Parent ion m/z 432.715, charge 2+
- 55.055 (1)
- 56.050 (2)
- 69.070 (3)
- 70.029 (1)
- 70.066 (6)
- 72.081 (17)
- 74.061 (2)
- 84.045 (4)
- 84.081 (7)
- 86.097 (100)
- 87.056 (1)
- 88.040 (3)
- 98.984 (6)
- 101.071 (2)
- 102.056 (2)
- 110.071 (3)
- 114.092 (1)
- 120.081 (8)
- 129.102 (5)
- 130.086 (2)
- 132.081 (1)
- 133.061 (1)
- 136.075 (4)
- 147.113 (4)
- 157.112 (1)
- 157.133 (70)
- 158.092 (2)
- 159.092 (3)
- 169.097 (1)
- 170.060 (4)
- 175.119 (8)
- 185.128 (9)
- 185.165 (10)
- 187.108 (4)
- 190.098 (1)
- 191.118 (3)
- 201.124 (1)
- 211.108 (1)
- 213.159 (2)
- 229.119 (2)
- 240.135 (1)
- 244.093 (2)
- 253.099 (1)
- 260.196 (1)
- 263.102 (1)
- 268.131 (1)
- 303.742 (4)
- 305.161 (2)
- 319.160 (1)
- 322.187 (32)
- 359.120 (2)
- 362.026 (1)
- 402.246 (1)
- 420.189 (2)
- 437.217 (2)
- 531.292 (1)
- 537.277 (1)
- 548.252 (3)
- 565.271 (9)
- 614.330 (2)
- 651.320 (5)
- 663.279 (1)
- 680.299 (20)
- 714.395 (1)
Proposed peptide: AIDQDFR [99%]
Molecular formula: C37H57N11O13; Matched intensity: 69%; Measured neutral mass: 863.415 Da
Fragment annotation: [(175.119, "y(1)"), (322.187, "y(2)"), (437.217, "y(3)"), (565.271, "y(4)"), (680.299, "y(5)"), (185.128, "b(2)"), (158.092, "y(1)-17"), (305.161, "y(2)-17"), (420.189, "y(3)-17"), (663.279, "y(5)-17"), (157.133, "a(2)"), (201.124, "int. ID-28"), (229.119, "int. ID"), (244.093, "int. DQ"), (263.102, "int. DF"), (359.120, "int. DQD"), (84.045, "imm(Q-17)"), (86.097, "imm(L/I)"), (88.040, "imm(D)"), (101.071, "imm(Q)"), (120.081, "imm(F)")]

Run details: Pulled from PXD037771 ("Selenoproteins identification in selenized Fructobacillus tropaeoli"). The sample derives from Fructobacillus tropaeoli. Conditions of this sample: strain: CRL 2034; material: cell-free extract; medium: MRSf; time: 24 h growth; extract: size-exclusion chromatography selenium peak fraction, trypsin digest. The digesting enzyme was trypsin. Acquired on Q Exactive HF with HCD.